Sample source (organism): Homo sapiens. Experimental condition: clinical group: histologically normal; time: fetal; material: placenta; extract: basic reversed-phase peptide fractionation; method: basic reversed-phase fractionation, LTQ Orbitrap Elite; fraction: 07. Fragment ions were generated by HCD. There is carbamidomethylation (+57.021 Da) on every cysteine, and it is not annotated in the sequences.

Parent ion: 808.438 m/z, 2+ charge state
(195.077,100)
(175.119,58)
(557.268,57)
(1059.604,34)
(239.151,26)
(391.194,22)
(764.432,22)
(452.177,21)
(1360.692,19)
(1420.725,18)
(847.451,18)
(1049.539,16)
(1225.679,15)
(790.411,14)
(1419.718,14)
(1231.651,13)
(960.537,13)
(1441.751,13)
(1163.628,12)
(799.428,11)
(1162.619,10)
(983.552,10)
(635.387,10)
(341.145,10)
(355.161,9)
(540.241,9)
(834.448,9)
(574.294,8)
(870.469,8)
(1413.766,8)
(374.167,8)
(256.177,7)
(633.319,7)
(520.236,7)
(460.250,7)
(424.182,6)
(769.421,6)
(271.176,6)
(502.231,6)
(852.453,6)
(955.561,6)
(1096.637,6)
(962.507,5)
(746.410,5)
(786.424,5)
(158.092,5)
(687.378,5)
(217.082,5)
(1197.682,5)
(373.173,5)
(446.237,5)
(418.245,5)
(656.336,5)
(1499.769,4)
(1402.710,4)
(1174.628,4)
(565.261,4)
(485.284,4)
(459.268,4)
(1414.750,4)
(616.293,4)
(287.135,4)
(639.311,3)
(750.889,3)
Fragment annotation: 175.119: y1, 391.194: y3, 520.236: y4, 633.319: y5, 746.410: y6, 847.451: y7, 960.537: y8, 1059.604: y9, 1174.628: y10, 1231.651: y11, 1360.692: y12, 256.177: b2, 557.268: b5, 656.336: b6, 769.421: b7, 870.469: b8, 983.552: b9, 1096.637: b10, 1225.679: b11, 1441.751: b13, 158.092: y1-NH3, 287.135: y2-NH3, 374.167: y3-NH3, 502.231: y4-H2O, 616.293: y5-NH3, 1499.769: y13-NH3, 239.151: b2-NH3, 540.241: b5-NH3, 639.311: b6-NH3, 852.453: b8-H2O, 955.561: a9, 1197.682: a11, 1413.766: a13, 799.428: prec-H2O 2+, 217.082: internal-ES
Potential peptides:
  VREGDVLTLLESER (99%)
Modified residues: none
Formula: C68H118N20O25
Calculated mass: 1614.8577 Da
Matched intensity: 56%
Cleavages seen: 11 of 13
Species: Homo sapiens